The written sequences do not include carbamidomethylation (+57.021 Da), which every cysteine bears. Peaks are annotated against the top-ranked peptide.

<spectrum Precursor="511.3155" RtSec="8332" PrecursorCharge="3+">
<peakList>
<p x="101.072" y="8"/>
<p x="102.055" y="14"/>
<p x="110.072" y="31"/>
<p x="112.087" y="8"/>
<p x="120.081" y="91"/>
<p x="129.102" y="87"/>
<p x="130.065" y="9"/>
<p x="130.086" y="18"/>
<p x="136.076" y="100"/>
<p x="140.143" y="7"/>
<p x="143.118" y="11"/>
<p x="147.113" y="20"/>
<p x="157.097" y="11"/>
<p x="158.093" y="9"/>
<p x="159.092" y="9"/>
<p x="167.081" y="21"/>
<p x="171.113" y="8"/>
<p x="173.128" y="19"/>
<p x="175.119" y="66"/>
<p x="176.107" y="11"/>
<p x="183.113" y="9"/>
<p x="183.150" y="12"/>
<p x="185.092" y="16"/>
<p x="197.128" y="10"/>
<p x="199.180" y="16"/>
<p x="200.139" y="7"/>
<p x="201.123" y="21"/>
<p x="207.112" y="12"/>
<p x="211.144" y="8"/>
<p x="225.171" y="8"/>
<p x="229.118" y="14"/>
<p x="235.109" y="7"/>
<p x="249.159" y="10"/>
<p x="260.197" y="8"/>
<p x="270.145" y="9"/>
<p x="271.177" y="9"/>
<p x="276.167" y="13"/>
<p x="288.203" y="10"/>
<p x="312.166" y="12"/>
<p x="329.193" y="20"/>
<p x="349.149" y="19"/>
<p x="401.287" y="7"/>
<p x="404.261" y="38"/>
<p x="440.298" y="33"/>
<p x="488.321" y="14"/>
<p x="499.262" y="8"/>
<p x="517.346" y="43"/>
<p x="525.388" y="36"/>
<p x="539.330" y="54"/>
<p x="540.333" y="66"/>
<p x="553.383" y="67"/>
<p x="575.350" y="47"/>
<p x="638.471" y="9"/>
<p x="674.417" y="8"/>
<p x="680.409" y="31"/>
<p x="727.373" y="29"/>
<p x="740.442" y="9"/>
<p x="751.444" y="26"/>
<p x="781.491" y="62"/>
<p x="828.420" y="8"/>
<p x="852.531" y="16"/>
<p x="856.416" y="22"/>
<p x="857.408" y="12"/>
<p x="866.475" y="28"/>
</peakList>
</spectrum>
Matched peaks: 112.087 Imm-R-NH3; 136.076 Imm-Y; 158.093 y1-NH3; 175.119 y1; 276.167 y2; 404.261 y3; 440.298 b4; 517.346 y4; 525.388 a5; 553.383 b5; 680.409 y5; 751.444 y6; 781.491 b7; 852.531 b8; 866.475 y7
Proposed sequence: RILGLLDAYLKTR
Posterior probability: 99%
PTMs: none | Elemental formula: C70H122N20O18 | Theoretical neutral mass: 1530.9246 Da | Precursor error: +0.0 ppm | Matched intensity: 39%

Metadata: Sample: Homo sapiens. Recorded for this sample: material: fibroblast cells; treatment: interleukin 1-beta; extract: nuclear protein fraction; method: data-dependent LC-MS/MS, Q Exactive, label-free. The digestion used trypsin. The peptide ions were fragmented by HCD.